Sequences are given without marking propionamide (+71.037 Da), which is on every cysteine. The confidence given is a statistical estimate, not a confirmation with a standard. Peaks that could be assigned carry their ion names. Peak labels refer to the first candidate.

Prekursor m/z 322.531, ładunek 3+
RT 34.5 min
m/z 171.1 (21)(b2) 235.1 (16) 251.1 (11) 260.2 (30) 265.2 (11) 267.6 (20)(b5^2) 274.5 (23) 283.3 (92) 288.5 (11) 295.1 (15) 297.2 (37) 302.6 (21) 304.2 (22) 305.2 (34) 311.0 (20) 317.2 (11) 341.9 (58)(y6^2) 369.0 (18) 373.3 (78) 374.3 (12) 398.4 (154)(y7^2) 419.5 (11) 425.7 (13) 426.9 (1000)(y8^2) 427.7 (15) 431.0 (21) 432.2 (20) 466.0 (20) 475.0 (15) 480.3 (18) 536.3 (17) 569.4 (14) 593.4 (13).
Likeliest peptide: IGILHDIGK [firm, 99%]
Modified residues: none | Elemental formula: C44H76N12O12 | Matched intensity: 66% | Bonds covered: 4 of 8 | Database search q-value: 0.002 | Measured neutral mass: 964.571 Da | Stretches of unproven order: L4-H5, D6-K9

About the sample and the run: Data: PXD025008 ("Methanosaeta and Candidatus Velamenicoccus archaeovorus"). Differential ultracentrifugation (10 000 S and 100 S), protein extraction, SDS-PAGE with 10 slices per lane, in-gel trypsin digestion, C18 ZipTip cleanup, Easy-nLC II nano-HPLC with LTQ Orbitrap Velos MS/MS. Sample details: run type: fraction series; organism: Methanosaeta and Candidatus Velamenicoccus archaeovorus (enrichment culture); material: cells; medium: methanogenic medium with limonene as carbon source; extract: 10 000 S pellet (10kS cells); fraction: gel slice 02. Proteins were subjected to digestion with trypsin. The spectra come from LTQ Orbitrap Velos, and fragmentation was by CID. Low-resolution MS/MS; allow 0.5 m/z on fragment masses.